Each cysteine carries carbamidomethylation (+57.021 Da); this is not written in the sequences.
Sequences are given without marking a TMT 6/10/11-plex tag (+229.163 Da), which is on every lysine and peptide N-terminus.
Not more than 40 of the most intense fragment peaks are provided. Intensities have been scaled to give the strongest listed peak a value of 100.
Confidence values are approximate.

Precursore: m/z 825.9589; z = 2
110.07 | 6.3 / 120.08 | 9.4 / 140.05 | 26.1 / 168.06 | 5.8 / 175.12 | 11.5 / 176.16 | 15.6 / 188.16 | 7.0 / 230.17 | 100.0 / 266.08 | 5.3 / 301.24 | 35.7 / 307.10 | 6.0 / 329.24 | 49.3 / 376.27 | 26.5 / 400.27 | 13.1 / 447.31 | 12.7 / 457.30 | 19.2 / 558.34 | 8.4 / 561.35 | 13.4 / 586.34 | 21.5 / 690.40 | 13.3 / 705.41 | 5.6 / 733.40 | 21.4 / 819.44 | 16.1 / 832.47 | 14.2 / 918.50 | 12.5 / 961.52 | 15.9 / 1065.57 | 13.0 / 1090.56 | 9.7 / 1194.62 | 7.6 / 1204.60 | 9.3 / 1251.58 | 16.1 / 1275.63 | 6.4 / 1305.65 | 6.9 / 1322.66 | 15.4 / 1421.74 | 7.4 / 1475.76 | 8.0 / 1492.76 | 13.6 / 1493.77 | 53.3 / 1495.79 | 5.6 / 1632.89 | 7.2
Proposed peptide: VQEFVEENAK
Match probability: 0.99
PTMs: only the fixed ones | Molecular formula: C68[13C]8H121N15[15N]2O23 | Mass error: +0.1 ppm | Bond coverage: 9 of 9 | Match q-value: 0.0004 | Protein's organism: Nematostella vectensis | Measured neutral mass: 1649.903 Da
Fragment annotation:
110.07 | 6.3 none / 120.08 | 9.4 immonium F / 140.05 | 26.1 none / 168.06 | 5.8 none / 175.12 | 11.5 none / 176.16 | 15.6 none / 188.16 | 7.0 none / 230.17 | 100.0 cleaved tag / 266.08 | 5.3 none / 301.24 | 35.7 a1 / 307.10 | 6.0 none / 329.24 | 49.3 b1 / 376.27 | 26.5 y1 / 400.27 | 13.1 none / 447.31 | 12.7 y2 / 457.30 | 19.2 b2 / 558.34 | 8.4 a3 / 561.35 | 13.4 y3 / 586.34 | 21.5 b3 / 690.40 | 13.3 y4 / 705.41 | 5.6 a4 / 733.40 | 21.4 b4 / 819.44 | 16.1 y5 / 832.47 | 14.2 b5 / 918.50 | 12.5 y6 / 961.52 | 15.9 b6 / 1065.57 | 13.0 y7 / 1090.56 | 9.7 b7 / 1194.62 | 7.6 y8 / 1204.60 | 9.3 b8 / 1251.58 | 16.1 none / 1275.63 | 6.4 b9 / 1305.65 | 6.9 y9-NH3 / 1322.66 | 15.4 y9 / 1421.74 | 7.4 none / 1475.76 | 8.0 none / 1492.76 | 13.6 none / 1493.77 | 53.3 none / 1495.79 | 5.6 none / 1632.89 | 7.2 none

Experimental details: Sample from Nematostella vectensis. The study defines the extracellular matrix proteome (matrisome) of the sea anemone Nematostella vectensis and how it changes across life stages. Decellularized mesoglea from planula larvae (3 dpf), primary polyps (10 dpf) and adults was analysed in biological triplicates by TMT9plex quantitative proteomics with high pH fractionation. Sample conditions: material: decellularized mesoglea (extracellular matrix). Protein digestion was performed with trypsin. Instrument: Q Exactive.